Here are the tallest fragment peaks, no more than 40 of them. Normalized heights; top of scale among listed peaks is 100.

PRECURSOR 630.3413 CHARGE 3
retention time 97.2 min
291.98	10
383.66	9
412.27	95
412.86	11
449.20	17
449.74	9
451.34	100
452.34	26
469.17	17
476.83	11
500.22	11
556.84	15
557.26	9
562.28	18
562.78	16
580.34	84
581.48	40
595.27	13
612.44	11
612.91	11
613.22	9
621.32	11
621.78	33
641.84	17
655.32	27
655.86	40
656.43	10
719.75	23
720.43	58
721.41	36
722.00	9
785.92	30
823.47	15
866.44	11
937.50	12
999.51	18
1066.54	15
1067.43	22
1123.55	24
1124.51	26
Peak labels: y4++ 412.27, y1 451.34, b5++ 469.17, y5++ 476.83, b7++ 562.78, y2 580.34, y2 isotope 581.48, b8++ 655.32, b9++ or y9++ 719.75, y4 823.47, b4 866.44, b5 937.50, b6 1066.54, b7 1123.55
Putative peptide: [TMTpro]-FDLWAEGWEK[TMTpro] (confidence 0.99)
Mass error: +0.2 ppm; Intensity explained: 50%; Cleavages seen: 6 of 9; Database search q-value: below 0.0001; Precursor neutral mass: 1888.002 Da; Stretches of unproven order: F1-W4

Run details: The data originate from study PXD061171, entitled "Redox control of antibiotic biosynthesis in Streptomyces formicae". Taxon: Streptomyces formicae. Sample conditions: material: whole-cell biomass; medium: SFM agar; time: 5 days growth. The digestion used trypsin. The peptide ions were fragmented by CID; the mass spectrometer was Orbitrap Eclipse. Fragment tolerance: 0.5 m/z.